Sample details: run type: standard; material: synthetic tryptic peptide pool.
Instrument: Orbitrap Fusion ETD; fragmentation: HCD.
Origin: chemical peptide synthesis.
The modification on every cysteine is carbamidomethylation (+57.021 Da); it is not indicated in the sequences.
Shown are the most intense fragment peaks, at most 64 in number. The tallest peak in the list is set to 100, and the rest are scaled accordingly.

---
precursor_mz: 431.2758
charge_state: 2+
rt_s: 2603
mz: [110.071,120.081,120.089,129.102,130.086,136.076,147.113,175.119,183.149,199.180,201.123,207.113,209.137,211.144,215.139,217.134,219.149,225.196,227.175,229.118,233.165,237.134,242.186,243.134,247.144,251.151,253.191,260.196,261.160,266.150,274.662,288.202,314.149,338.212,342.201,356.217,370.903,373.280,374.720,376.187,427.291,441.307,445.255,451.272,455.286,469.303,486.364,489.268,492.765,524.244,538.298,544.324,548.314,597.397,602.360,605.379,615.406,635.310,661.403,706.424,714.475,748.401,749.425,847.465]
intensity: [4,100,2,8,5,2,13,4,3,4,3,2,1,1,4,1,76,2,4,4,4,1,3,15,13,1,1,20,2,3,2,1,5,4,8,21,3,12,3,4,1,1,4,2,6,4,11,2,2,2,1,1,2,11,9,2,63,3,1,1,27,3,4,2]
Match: FVELLLK
Estimated confidence: 99%
Modified residues: none
Calculated monoisotopic mass: 860.5371 Da
Matched intensity: 85%
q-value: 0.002
Observed mass: 860.537 Da
Termini: one end was not made by the enzyme
Marked peaks:
* 120.081 = imm(F)
* 129.102 = y(1)-18
* 130.086 = y(1)-17
* 147.113 = y(1)
* 199.180 = internal LL-28
* 201.123 = internal VE-28
* 215.139 = internal EL-28
* 219.149 = a(2)
* 227.175 = internal LL
* 229.118 = internal VE
* 242.186 = y(2)-18
* 243.134 = internal EL
* 247.144 = b(2)
* 260.196 = y(2)
* 338.212 = internal ELL-18
* 342.201 = internal VEL
* 356.217 = internal ELL
* 373.280 = y(3)
* 376.187 = b(3)
* 455.286 = internal VELL
* 469.303 = internal ELLL
* 486.364 = y(4)
* 489.268 = b(4)
* 597.397 = y(5)-18
* 602.360 = b(5)
* 615.406 = y(5)
* 714.475 = y(6)